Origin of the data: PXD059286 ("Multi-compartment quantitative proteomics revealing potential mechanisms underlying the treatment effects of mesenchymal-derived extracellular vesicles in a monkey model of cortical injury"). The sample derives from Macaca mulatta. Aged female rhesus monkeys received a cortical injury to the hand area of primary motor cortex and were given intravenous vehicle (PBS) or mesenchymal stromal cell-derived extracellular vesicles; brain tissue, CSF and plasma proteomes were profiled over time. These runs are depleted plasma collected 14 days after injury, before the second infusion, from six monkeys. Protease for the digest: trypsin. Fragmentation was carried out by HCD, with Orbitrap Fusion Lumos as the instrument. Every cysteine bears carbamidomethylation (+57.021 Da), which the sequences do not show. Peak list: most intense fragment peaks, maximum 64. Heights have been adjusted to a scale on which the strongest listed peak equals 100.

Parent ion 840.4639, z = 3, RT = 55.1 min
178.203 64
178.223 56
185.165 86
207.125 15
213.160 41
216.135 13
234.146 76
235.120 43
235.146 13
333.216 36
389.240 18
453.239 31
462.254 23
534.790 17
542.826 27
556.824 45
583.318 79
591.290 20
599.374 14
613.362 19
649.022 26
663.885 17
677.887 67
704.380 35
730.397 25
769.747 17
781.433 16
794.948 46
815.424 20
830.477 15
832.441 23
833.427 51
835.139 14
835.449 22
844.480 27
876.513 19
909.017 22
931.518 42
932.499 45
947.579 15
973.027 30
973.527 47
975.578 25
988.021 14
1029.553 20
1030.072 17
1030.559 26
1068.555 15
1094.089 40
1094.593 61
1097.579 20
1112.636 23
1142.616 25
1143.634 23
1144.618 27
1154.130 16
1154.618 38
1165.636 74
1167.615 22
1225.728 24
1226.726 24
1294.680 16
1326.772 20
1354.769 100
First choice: VILGAHREVHLEPHVQEIEVSK, very high
Modified residues: none
Calculated mass: 2518.3656 Da
Error: +1.7 ppm
Share of listed intensity explained: 68%
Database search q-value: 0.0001
Protein's organism: Macaca mulatta
Measured neutral mass: 2518.370 Da
Order taken from the database: V1-I2, G4-E8, S21-K22
Ion assignments:
a2: 185.165
int PH-CO: 207.125
b2: 213.160
y2-H2O: 216.135
y2: 234.146
int PH: 235.120
y3: 333.216
y4: 462.254
y9²⁺: 534.790
b10²⁺: 556.824
y10²⁺: 583.318
int PHVQE: 591.290
b11²⁺: 613.362
b12²⁺: 677.887
y6: 704.380
y20³⁺: 769.747
b14²⁺: 794.948
y7-NH3: 815.424
y7: 832.441
b15²⁺: 844.480
b8: 876.513
y8: 931.518
a9: 947.579
b17²⁺: 973.027
b17²⁺ iso1: 973.527
b9: 975.578
b18²⁺: 1029.553
y9: 1068.555
b19²⁺: 1094.089
b19²⁺ iso1: 1094.593
y19²⁺: 1097.579
b10: 1112.636
b20²⁺: 1143.634
y20²⁺: 1154.130
y10: 1165.636
b11: 1225.728
b11 iso1: 1226.726
y11: 1294.680
a12: 1326.772
b12: 1354.769